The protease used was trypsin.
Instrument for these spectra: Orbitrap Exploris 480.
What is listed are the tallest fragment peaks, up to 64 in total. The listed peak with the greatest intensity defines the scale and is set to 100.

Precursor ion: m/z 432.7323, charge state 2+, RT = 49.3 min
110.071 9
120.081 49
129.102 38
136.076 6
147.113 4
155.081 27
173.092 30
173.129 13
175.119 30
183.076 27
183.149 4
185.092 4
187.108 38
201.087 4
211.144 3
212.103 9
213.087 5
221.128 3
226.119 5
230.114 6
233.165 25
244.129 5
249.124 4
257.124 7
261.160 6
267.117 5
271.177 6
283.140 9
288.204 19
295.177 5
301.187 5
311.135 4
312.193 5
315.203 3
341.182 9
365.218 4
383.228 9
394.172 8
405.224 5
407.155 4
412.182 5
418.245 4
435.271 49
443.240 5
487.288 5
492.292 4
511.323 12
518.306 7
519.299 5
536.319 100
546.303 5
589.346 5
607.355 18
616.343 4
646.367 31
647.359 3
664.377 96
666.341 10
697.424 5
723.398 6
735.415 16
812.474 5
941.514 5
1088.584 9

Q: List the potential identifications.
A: EAGATFLR
How sure: confident

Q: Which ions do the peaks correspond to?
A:
| m/z | ion |
|---|---|
| 536.319 | y4 |
| 664.377 | y6 |
| 435.271 | y3 |
| 120.081 | imm(F) |
| 646.367 | y6-H2O |
| 173.092 | a2 |
| 175.119 | y1 |
| 183.076 | b2-H2O |
| 233.165 | internal FL-CO |
| 288.204 | y2 |
| 607.355 | y5 |
| 735.415 | y7 |
| 518.306 | y4-H2O |
| 261.160 | internal FL |
| 271.177 | y2-NH3 |
| 230.114 | a3 |
| 295.177 | y5-H2O^2 |
| 589.346 | y5-H2O |
| 412.182 | b5-H2O |
| 249.124 | internal TF |
| 201.087 | b2 |
| 418.245 | y3-NH3 |
| 311.135 | b4-H2O |
| 221.128 | internal TF-CO |

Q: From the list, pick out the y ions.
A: y1, y2, y3, y4, y5, y6 and y7.

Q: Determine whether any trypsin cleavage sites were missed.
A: None present.

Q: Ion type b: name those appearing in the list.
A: b2.